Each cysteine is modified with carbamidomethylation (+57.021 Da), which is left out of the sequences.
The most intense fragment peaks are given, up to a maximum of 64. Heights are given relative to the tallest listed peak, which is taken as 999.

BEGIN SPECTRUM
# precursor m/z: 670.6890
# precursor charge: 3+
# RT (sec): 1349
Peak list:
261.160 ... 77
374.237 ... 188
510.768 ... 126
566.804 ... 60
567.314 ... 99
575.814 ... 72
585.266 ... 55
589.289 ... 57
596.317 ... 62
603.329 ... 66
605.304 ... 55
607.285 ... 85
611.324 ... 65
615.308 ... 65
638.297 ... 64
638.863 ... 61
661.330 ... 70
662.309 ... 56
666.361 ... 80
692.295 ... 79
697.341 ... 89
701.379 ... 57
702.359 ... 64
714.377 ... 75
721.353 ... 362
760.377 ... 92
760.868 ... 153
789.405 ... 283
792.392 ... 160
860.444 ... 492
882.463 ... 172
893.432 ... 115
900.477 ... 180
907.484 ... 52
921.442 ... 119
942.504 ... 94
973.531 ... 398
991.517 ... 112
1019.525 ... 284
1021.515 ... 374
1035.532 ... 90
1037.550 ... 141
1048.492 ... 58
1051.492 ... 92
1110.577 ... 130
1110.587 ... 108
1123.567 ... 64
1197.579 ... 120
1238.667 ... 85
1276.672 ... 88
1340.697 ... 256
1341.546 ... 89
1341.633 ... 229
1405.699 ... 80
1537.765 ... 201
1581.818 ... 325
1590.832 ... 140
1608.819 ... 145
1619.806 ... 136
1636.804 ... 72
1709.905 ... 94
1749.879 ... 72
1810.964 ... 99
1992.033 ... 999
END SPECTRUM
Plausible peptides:
1. QATKGEVVSHIASDNVLGGK	0.99
Error: -4.5 ppm; Intensity explained: 46%; Bond coverage: 12 of 19; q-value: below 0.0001; Protein: Ribose import binding protein RbsB (rbsB, P02925); Taxon: Escherichia coli; Residues the ladder does not order: Q1-A2, G5-E6, V8-S9, S13-N15, G18-K20
Assignments: 860.444 [y9+] | 973.531 [y10+] | 1581.818 [y16+] | 1019.525 [b10-H2O+] | 789.405 [y8+] | 1537.765 [b15+] | 374.237 [y4+] | 900.477 [b9+] | 882.463 [b9-H2O+] | 760.868 [b15-NH3++] | 1037.550 [b10+] | 1619.806 [b16-NH3+] | 510.768 [b10-NH3++] | 1110.587 [y11+] | 1810.964 [y18+] | 1709.905 [y17+] | 760.377 [b15-H2O++] | 697.341 [b7-NH3+] | 1405.699 [b14-H2O+] | 261.160 [y3+] | 714.377 [b7+] | 1636.804 [b16+] | 575.814 [b11++] | 1749.879 [b17+] | 615.308 [b6+] | 611.324 [b12++] | 566.804 [b11-H2O++]

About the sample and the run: The study's record names Saccharomyces cerevisiae and Escherichia coli str. K-12 substr. W3110. Recorded for this sample: extract: newly synthesised protein eluate (amino acid-blocked streptavidin beads). Digestion protease: trypsin. The data come from Bruker Daltonics timsTOF series.